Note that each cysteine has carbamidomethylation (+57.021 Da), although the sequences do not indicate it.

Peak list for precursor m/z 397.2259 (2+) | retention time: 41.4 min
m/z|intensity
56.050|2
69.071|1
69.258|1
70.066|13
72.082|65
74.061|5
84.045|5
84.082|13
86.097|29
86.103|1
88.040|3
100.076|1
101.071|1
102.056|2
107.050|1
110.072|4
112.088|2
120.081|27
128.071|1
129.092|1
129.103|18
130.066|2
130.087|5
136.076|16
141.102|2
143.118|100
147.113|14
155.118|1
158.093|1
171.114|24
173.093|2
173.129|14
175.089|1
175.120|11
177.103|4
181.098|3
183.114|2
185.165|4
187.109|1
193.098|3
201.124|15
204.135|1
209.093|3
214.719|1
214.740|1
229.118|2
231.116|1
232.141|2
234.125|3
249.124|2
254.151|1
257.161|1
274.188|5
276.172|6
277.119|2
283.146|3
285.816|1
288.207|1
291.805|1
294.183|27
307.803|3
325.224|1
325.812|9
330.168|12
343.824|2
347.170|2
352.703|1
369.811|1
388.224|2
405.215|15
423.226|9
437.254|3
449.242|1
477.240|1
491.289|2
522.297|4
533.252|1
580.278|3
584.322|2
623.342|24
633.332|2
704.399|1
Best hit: AVTVEFK
P(correct): 99%
Intensity explained: 71%; Bond coverage: 5 of 6; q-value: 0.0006; From protein: Protein transport protein Sec24D (SEC24D, O94855); Taxon: Homo sapiens; Order taken from the database: A1-V2
Peak labels: 72.08 (immonium V) | 74.06 (immonium T) | 84.05 (immonium E-H2O) | 84.08 (immonium K-NH3) | 102.06 (immonium E) | 120.08 (immonium F) | 129.10 (y1-H2O) | 130.09 (y1-NH3) | 143.12 (a2) | 147.11 (y1) | 171.11 (b2) | 173.13 (internal VT-CO) | 183.11 (internal VT-H2O) | 201.12 (internal VT) | 229.12 (internal VE) | 249.12 (internal EF-CO) | 254.15 (b3-H2O) | 276.17 (y2-H2O) | 277.12 (internal EF) | 294.18 (y2) | 330.17 (internal TVE) | 352.70 (y6-H2O 2+) | 388.22 (precursor-H2O 2+) | 405.22 (y3-H2O) | 423.23 (y3) | 477.24 (internal TVEF) | 522.30 (y4) | 623.34 (y5) | 704.40 (y6-H2O)

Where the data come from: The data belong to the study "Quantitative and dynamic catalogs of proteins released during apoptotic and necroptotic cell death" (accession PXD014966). The sample originates from Homo sapiens. Sample conditions: time: 7 h; method: label-free. The enzyme used for digestion was trypsin. The data were collected using HCD fragmentation.